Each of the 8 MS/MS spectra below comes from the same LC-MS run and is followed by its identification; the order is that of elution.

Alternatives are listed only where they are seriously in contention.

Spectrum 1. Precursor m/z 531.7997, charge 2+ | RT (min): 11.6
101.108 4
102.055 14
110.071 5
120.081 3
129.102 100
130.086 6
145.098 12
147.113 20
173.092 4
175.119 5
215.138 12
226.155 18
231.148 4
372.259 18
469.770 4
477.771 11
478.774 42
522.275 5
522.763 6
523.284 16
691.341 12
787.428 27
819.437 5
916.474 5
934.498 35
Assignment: KFAESQPKK (confidence 98%)
Precursor mass error: -2.0 ppm
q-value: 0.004
Ions assigned: y1-18 129.10, y8 934.50, y7 787.43, y1 147.11, y3 372.26, p-17^2 523.28, immonium E 102.06, b6 691.34, y1-17 130.09, a1 101.11, immonium F 120.08

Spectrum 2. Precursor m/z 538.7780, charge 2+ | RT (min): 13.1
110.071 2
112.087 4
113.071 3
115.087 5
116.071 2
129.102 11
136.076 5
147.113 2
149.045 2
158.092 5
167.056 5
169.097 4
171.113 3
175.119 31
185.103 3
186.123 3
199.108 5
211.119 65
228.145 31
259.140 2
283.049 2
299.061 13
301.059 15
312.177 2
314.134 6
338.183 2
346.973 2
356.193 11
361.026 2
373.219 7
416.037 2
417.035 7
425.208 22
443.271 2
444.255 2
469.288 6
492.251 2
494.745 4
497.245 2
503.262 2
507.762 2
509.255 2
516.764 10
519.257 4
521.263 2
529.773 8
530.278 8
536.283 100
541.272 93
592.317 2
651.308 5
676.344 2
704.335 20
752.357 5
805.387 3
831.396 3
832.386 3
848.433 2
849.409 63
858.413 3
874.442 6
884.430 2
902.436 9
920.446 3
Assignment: ARPTDYPTR (confidence 99%)
Precursor mass error: +0.4 ppm
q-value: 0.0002
Ions assigned: y4 536.28, b5 541.27, b2-17 211.12, y7 849.41, y1 175.12, b2 228.15, y7^2 425.21, b6 704.34, y3-17 356.19, b8 902.44, p-18^2 M+1 530.28, p-18^2 529.77, y3 373.22, a8 874.44, internal PTD 314.13, y1-17 158.09, y5 651.31, y6 752.36, immonium Y 136.08, internal PT 199.11, y8-17^2 494.75, immonium R-17 112.09, y4-17 519.26, internal PT-28 171.11, y7-17 832.39, y7-18 831.40, b8-18 884.43, a6 676.34, y8^2 503.26, y2-17 259.14

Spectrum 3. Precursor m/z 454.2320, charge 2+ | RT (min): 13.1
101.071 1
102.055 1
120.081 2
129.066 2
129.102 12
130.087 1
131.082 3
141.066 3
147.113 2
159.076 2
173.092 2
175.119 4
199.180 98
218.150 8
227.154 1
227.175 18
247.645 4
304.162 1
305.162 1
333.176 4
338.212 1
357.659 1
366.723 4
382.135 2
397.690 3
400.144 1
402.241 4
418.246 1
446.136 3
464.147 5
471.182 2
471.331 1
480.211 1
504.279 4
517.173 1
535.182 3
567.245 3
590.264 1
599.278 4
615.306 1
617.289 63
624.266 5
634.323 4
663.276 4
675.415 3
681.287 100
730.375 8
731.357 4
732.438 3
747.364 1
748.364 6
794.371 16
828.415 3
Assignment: IIGGSM[Oxidation]DAK (confidence 99%)
Precursor mass error: +1.5 ppm
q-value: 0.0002
Ions assigned: y7 681.29, a2 199.18, y7-64 617.29, b2 227.18, y8 794.37, y1-18 129.10, y8-64 730.38, y2 218.15, y6 624.27, y7-18 663.28, y3 333.18, y8^2 397.69, y5 567.25, y1 147.11, y1-17 130.09, y4 480.21

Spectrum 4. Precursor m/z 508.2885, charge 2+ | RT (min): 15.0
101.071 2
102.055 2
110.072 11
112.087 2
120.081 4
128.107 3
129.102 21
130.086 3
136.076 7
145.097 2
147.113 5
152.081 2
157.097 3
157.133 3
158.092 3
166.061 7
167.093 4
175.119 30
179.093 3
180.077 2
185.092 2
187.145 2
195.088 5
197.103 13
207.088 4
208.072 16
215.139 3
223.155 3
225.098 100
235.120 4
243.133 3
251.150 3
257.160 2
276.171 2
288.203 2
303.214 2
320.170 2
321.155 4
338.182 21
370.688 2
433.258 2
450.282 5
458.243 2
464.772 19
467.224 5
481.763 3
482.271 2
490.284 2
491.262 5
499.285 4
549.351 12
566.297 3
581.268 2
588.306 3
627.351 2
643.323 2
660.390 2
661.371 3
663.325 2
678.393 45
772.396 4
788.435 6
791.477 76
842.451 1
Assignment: SHIEVFKR (confidence 99%)
Precursor mass error: +1.4 ppm
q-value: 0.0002
Ions assigned: b2 225.10, y6 791.48, y5 678.39, y1 175.12, b3 338.18, y7^2 464.77, a2 197.10, y4 549.35, immonium H 110.07, b4 467.22, y3 450.28, b2-18 207.09, immonium F 120.08, p-18^2 499.29, internal HI-28 223.16, internal HI 251.15, internal IE 243.13, y1-17 158.09, y5-17 661.37, internal IE-28 215.14, b5 566.30, b3-18 320.17, y3-17 433.26, immonium R-17 112.09, immonium E 102.06, internal FK 276.17, y2 303.21

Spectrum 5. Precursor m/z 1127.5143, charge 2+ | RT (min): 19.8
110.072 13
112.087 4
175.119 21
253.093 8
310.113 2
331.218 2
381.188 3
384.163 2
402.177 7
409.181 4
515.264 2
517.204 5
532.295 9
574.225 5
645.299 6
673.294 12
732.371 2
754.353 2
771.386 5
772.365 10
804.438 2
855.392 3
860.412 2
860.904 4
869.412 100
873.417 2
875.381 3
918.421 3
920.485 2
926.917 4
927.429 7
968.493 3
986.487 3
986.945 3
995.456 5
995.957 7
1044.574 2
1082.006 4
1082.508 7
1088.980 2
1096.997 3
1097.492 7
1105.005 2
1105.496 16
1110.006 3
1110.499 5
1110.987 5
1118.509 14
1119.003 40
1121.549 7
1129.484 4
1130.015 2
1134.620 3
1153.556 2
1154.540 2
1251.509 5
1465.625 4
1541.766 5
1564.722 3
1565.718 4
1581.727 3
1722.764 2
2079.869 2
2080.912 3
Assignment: TYHDGVVTINMMC[Carbamidomethyl]AESNRR (confidence 99%)
Precursor mass error: +2.3 ppm
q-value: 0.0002
Ions assigned: y15^2 869.41, p-17^2 1119.00, y1 175.12, p-18^2 1118.51, immonium H 110.07, b6 673.29, b7 772.37, y4 532.30, internal HD 253.09, b3 402.18, y17^2 M+1 995.96, a6 645.30, b4 517.20, y10-17 1251.51, b5 574.23, y17^2 995.46, y15-17^2 860.90, immonium R-17 112.09, internal HDGV 409.18, y16^2 926.92, y12-17 1465.63, y17-17^2 986.95, b8-18 855.39, y13 1581.73, b9 986.49, y16-17^2 918.42, y7-17 875.38, b8 873.42, y4-17 515.26, internal HDG 310.11, b7-18 754.35, y15-18^2 860.41, b3-18 384.16, y2 331.22, y6 732.37

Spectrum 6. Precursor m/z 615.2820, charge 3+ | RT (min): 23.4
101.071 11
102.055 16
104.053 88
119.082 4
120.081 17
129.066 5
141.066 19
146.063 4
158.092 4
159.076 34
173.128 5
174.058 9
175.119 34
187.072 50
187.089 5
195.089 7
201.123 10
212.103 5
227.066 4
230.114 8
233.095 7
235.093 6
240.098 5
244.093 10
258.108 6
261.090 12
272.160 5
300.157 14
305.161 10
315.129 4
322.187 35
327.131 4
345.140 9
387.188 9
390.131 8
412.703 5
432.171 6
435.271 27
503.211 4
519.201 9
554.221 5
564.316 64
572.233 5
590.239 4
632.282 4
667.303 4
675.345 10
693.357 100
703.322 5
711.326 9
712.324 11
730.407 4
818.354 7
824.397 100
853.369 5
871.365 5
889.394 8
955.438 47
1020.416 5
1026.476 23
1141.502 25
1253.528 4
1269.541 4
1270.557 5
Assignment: GEISSTQDAMMEEIFR (confidence 99%)
Precursor mass error: +6.2 ppm
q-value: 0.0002
Ions assigned: y5 693.36, y6 824.40, immonium M 104.05, y4 564.32, b2 187.07, y7 955.44, y2 322.19, a2 159.08, y1 175.12, y3 435.27, y9 1141.50, y8 1026.48, immonium F 120.08, immonium E 102.06, b3 300.16, internal ME 261.09, immonium Q 101.07, internal QD 244.09, y5-18 675.35, y2-17 305.16, internal IS 201.12, b4 387.19, internal TQD 345.14, b9 889.39, internal TQ 230.11, internal MEE 390.13, b8 818.35, internal ME-28 233.10, internal STQD 432.17, y6^2 412.70, internal TQ-18 212.10, internal IS-28 173.13, a3 272.16, b7 703.32, y1-17 158.09, internal QDA 315.13, internal TQD-18 327.13

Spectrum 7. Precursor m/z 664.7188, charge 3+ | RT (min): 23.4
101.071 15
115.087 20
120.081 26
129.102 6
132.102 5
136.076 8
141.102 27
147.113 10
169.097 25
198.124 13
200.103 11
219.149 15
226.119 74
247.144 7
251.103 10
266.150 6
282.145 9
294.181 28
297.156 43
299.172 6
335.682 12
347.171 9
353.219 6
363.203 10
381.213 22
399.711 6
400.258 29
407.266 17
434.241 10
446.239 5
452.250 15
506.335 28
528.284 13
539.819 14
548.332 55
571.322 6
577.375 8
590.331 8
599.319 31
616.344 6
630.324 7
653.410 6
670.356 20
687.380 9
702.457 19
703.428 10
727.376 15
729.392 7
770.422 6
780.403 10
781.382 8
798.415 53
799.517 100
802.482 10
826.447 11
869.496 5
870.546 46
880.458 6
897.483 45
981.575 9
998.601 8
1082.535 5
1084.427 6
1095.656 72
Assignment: APPSVFAQVPQAPPVLVFK (confidence 98%)
Precursor mass error: +5.1 ppm
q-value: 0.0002
Ions assigned: internal PQ 226.12, y10 1095.66, y10^2 548.33, b8 798.42, y8 870.55, b9 897.48, internal PQA 297.16, b6 599.32, y7^2 400.26, y4 506.34, y2 294.18, a2 141.10, immonium F 120.08, b2 169.10, internal PPSV 381.21, b7 670.36, y6 702.46, internal PPVL 407.27, internal VF-28 219.15, immonium Q 101.07, b5 452.25, y10-17^2 539.82, internal PQ-28 198.12, internal PPSVF 528.28, internal AQ 200.10, y1 147.11, b5-18 434.24, b8-18 780.40, y9-17 981.58, internal PPS 282.15, internal FAQ 347.17, b8-17 781.38, internal PQAPPV 590.33, y9 998.60, internal VF 247.14, internal PSVFAQ 630.32, a8 770.42, y1-18 129.10, b3 266.15, b9-17 880.46, internal AQV 299.17, a6 571.32, internal VFAQ 446.24

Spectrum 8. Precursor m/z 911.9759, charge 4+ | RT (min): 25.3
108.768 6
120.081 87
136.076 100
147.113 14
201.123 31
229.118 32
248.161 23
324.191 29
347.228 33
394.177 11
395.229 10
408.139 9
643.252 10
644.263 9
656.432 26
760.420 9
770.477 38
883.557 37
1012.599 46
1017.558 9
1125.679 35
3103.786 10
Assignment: EVLASFISGLFNFYEDLYFTYLEINPLVVTK (confidence 90%)
Precursor mass error: +0.1 ppm
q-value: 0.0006
Ions assigned: immonium Y 136.08, immonium F 120.08, y9 1012.60, y7 770.48, y8 883.56, y10 1125.68, y3 347.23, b2 229.12, a2 201.12, b3-18 324.19, y6 656.43, y2 248.16, y1 147.11, b4-18 395.23, b7 760.42, internal YED 408.14, b10 1017.56

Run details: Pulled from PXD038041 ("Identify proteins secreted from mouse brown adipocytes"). Sample: Mus musculus. The study looked for proteins secreted by brown adipocytes that could drive browning of white fat. Serum-free conditioned medium from differentiated immortalized mouse brown adipocytes was concentrated and profiled by gel-based LC-MS/MS proteomics to catalogue secreted proteins. The peptides result from digestion with trypsin. Spectra were acquired on Q Exactive.